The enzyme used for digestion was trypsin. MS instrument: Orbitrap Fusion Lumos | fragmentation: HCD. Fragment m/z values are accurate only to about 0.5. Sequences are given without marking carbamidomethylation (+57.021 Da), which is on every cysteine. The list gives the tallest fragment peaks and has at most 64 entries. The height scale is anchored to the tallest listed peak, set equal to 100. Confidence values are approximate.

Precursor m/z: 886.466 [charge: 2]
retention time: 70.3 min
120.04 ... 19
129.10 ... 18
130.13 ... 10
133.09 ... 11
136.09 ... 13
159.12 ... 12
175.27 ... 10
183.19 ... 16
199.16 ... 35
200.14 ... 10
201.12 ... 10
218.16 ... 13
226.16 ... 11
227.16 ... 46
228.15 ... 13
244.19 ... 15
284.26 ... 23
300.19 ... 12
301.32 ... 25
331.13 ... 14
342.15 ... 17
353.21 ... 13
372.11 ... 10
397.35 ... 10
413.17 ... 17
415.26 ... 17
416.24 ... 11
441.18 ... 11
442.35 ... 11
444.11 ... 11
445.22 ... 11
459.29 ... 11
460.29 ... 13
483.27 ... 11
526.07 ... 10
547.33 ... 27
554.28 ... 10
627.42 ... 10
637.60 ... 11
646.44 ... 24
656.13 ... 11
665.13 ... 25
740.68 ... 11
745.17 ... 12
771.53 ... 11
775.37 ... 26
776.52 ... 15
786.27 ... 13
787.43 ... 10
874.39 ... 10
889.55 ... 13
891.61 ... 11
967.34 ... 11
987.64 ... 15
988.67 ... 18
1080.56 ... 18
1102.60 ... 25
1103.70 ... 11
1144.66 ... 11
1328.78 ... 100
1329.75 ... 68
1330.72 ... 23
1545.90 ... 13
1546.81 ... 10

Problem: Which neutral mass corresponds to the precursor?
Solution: Mass (neutral) 1770.917 Da, computed as (m/z − 1.00728) × 2.

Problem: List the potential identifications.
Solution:
  LLGCPEDVLEVALTSR (99%)

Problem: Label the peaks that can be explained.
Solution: 175.27: y(1), 199.16: a(2), 227.16: b(2), 244.19: y(2)-H2O, 284.26: b(3), 459.29: y(4)-NH3, 547.33: y(5), 646.44: y(6), 665.13: y(12) 2+, 745.17: y(13) 2+, 775.37: y(7), 776.52: y(7) 13C, 987.64: y(9), 1102.60: y(10), 1103.70: y(10) 13C, 1328.78: y(12), 1329.75: y(12) 13C, 1545.90: y(14), 1546.81: y(14) 13C

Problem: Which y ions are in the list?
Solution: y1, y5, y6, y7, y9, y10, y12, y13 and y14.

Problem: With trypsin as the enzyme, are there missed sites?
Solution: No site was missed.

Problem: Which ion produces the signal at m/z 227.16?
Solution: Ion b(2) is the peak at m/z 227.16: the first 2 residues (LL), charge 1+.

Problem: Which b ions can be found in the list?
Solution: b2 and b3.